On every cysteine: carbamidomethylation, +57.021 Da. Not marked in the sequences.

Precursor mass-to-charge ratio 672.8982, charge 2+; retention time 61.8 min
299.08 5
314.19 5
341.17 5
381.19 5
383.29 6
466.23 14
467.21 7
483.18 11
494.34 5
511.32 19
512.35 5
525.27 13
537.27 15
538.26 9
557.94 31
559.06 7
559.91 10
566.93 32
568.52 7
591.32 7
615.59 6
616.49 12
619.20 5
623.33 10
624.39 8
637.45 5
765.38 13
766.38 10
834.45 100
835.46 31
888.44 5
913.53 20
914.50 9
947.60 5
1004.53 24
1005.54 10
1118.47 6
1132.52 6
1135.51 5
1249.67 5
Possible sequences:
  VLQGLPLVSSFGK | almost certain
Elemental formula: C63H105N15O17
Precursor error: +0.4 ppm
Explained intensity: 62%
Backbone bonds with an ion: 6 of 12
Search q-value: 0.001
From protein: Monooxygenase (TCDM_01938, V5B825)
Residues: 464-476
Species: Trypanosoma cruzi
Neutral mass: 1343.782 Da
Order not shown by the fragments: P6-V8, S9-K13
Peak identities:
299.08 5 unassigned
314.19 5 unassigned
341.17 5 b3
381.19 5 b4-17
383.29 6 unassigned
466.23 14 unassigned
467.21 7 unassigned
483.18 11 a5
494.34 5 b5-17
511.32 19 b5
512.35 5 b5 13C
525.27 13 y5
537.27 15 unassigned
538.26 9 unassigned
557.94 31 y11-18^2
559.06 7 unassigned
559.91 10 unassigned
566.93 32 y11^2
568.52 7 unassigned
591.32 7 b6-17
615.59 6 unassigned
616.49 12 unassigned
619.20 5 unassigned
623.33 10 y12^2
624.39 8 unassigned
637.45 5 unassigned
765.38 13 unassigned
766.38 10 unassigned
834.45 100 y8
835.46 31 y8 13C
888.44 5 unassigned
913.53 20 unassigned
914.50 9 unassigned
947.60 5 y9
1004.53 24 y10
1005.54 10 y10 13C
1118.47 6 unassigned
1132.52 6 y11
1135.51 5 unassigned
1249.67 5 unassigned

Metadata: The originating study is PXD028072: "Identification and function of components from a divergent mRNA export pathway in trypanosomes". The sample comes from Trypanosoma cruzi Dm28c. Conditions of this sample: strain: Dm28c; genotype: wild type. Digestion enzyme: trypsin. MS/MS acquired on LTQ Orbitrap XL ETD. The fragment scans are low resolution (about ±0.5 m/z).